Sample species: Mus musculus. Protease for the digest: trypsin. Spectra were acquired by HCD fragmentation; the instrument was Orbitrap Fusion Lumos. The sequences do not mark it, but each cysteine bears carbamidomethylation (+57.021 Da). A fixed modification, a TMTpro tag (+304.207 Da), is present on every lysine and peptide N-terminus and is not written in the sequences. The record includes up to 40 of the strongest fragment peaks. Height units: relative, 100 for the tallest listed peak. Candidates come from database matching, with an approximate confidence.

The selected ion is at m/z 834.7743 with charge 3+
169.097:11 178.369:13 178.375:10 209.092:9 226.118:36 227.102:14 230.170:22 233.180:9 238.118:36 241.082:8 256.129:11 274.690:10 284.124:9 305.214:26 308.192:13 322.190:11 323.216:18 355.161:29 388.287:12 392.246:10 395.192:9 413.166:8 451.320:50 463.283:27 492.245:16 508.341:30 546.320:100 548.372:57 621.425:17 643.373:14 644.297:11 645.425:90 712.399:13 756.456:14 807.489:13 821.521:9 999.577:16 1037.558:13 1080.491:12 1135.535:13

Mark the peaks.
451.320 (y(1)), 548.372 (y(2)), 274.690 (y(2)²⁺), 645.425 (y(3)), 323.216 (y(3)²⁺), 999.577 (y(6)), 392.246 (b(1)), 463.283 (b(2)), 644.297 (b(3)), 1135.535 (b(8)), 756.456 (y(4)-H2O), 546.320 (b(3)-H3PO4), 643.373 (b(4)-H3PO4), 1037.558 (b(8)-H3PO4), 169.097 (PA internal), 209.092 (EP-H2O internal), 226.118 (PQ internal), 227.102 (EP internal), 238.118 (PAS-H2O internal), 256.129 (PAS internal), 355.161 (PQE internal), 395.192 (PPAE internal), 492.245 (PPPAE internal), 305.214 (tag ion)

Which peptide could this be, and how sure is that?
{"SAT(+79.97)PPPAEPASLPQEPPK": "99%"}

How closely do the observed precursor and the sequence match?
Computed m/z 834.7761, giving -2.1 ppm error.

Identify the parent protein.
Ras GTPase-activating protein-binding protein 2 (G3bp2, P97379), residues 225 to 242.

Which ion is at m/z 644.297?
m/z 644.297 represents b(3), namely the first 3 residues (SAT), charge 1+.